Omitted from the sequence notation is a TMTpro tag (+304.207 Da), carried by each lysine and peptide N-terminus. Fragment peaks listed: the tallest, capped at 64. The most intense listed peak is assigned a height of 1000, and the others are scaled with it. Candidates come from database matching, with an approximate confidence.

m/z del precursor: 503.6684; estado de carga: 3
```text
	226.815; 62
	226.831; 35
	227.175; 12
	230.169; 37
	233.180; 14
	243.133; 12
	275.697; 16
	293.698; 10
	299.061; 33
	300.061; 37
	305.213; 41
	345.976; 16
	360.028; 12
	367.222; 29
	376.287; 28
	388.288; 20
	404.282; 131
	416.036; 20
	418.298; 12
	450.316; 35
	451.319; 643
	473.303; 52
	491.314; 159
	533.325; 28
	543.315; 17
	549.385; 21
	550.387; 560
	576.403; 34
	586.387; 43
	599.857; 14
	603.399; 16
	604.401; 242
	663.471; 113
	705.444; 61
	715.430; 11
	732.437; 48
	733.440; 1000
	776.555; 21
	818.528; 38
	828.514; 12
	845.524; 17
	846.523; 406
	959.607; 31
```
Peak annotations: 451.319 -> y1, 550.387 -> y2, 275.697 -> y2++, 663.471 -> y3, 776.555 -> y4, 404.282 -> b1, 491.314 -> b2, 604.401 -> b3, 733.440 -> b4, 846.523 -> b5, 959.607 -> b6, 473.303 -> b2-H2O, 586.387 -> b3-H2O, 715.430 -> b4-H2O, 828.514 -> b5-H2O, 376.287 -> a1, 576.403 -> a3, 705.444 -> a4, 818.528 -> a5, 227.175 -> int(LL), 243.133 -> int(LE), 305.213 -> tag ion
Proposed sequence: VSLELLVK
ID confidence: 0.50
Other possibilities: VSLELIVK - 0.50
The sequence fits with Ile and with Leu.
Measured neutral mass: 1507.983 Da

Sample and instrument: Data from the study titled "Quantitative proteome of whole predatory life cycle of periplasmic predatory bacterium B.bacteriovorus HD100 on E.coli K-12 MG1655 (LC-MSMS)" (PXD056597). The sample was taken from Bdellovibrio bacteriovorus HD100. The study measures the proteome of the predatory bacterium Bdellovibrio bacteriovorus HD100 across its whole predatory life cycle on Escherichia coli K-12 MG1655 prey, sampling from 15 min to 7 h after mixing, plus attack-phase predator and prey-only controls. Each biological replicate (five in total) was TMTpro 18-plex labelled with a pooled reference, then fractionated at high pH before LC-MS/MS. The sample: strain: HD100 and K-12 MG1655; material: cell pellet; genotype: wild type; medium: Ca/HEPES buffer. Protease: trypsin. Recorded on Orbitrap Fusion Lumos.